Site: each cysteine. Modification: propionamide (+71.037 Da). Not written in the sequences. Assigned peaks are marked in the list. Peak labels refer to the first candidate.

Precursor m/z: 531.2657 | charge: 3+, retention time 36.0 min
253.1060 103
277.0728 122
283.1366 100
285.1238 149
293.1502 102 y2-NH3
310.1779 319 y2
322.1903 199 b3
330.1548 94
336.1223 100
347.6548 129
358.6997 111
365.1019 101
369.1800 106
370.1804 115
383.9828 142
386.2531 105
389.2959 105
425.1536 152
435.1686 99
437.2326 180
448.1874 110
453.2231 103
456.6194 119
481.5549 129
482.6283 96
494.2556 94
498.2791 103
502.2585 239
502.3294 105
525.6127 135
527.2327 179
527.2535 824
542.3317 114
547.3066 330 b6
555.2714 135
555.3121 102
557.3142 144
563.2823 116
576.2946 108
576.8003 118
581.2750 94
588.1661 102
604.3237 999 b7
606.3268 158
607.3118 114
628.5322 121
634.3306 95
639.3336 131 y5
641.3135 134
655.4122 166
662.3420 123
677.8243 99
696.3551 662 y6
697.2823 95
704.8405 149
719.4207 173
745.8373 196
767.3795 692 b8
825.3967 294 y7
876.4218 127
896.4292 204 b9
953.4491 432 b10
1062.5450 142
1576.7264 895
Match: AIHPGAGYEGISEYK (0.99)
Formula: C72H106N18O23
Precursor mass error: +4.7 ppm
Organism: Homo sapiens
Order taken from the database: A1-H3, P4-A6, I11-E13, Y14-K15

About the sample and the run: The sample analysed here came from Homo sapiens. Sample details: material: cerebral cortex; clinical group: chronic traumatic encephalopathy; extract: sarkosyl-insoluble fraction. Digest: trypsin. Which instrument? timsTOF Pro.